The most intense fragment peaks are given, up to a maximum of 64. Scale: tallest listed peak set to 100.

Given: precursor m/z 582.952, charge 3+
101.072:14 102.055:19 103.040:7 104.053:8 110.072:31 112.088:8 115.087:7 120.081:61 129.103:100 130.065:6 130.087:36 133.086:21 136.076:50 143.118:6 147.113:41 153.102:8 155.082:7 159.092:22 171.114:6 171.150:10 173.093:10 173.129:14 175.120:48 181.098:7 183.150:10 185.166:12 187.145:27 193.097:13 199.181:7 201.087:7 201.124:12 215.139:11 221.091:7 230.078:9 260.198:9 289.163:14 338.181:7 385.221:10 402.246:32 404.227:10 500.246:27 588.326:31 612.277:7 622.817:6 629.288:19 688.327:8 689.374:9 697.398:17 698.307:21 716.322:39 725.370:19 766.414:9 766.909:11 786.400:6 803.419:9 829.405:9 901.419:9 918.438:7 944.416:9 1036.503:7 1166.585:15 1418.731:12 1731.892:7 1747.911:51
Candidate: RVEDESLDNTWLNR [almost certain, 99%]
Bond coverage: 11 of 13
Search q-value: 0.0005
From protein: Cohesin subunit SA-1 (STAG1, Q8WVM7)
Residues: 1088-1101
Measured neutral mass: 1745.834 Da
Annotation: 175.120 y1 | 289.163 y2 | 402.246 y3 | 588.326 y4 | 689.374 y5 | 803.419 y6 | 918.438 y7 | 385.221 b3 | 500.246 b4 | 629.288 b5 | 716.322 b6 | 829.405 b7 | 901.419 y7-NH3 | 698.307 b6-H2O | 688.327 a6 | 102.055 E immonium | 112.088 R-NH3 immonium | 159.092 W immonium

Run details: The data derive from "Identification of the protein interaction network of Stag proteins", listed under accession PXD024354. The origin of the sample is Homo sapiens. The proteins had been digested by trypsin. MS/MS acquired on Q Exactive. Peaks come from MaxQuant's processed lists, in which most multiply charged fragments are given as 1+.